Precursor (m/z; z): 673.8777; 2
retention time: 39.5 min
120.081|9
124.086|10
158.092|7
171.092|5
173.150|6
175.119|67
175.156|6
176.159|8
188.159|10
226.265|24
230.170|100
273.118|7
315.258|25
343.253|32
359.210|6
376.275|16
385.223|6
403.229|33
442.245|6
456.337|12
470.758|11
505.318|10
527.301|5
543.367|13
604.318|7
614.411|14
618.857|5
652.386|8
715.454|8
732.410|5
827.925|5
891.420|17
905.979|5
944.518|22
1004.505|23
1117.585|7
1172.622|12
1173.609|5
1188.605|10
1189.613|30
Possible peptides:
  (+229.16)-ILSATNDLDR: 99%
Calculated mass: 1345.7404 Da
Share of listed intensity explained: 65%
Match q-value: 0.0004
Protein match: Mediator of RNA polymerase II transcription subunit 16 (MED16, Q9Y2X0)
Species: Homo sapiens
Order not fixed by the main ion series: N6-D7, L8-D9
Ions assigned:
y1	175.12
y3	403.23
y8	891.42
y9	1004.51
b1	343.25
b2	456.34
b3	543.37
b4	614.41
b5	715.45
b7	944.52
b9	1172.62
y1-NH3	158.09
y2-NH3	273.12
y3-H2O	385.22
a1	315.26
tag ion	230.17

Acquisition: Sampled organism(s): Homo sapiens. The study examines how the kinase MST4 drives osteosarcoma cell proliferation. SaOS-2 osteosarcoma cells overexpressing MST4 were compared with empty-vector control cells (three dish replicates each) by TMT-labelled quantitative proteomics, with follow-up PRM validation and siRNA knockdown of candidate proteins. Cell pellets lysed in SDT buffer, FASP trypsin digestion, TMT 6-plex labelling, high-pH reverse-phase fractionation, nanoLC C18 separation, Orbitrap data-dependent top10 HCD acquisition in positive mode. For digestion, trypsin was used. Spectra were recorded on Orbitrap Fusion using HCD fragmentation.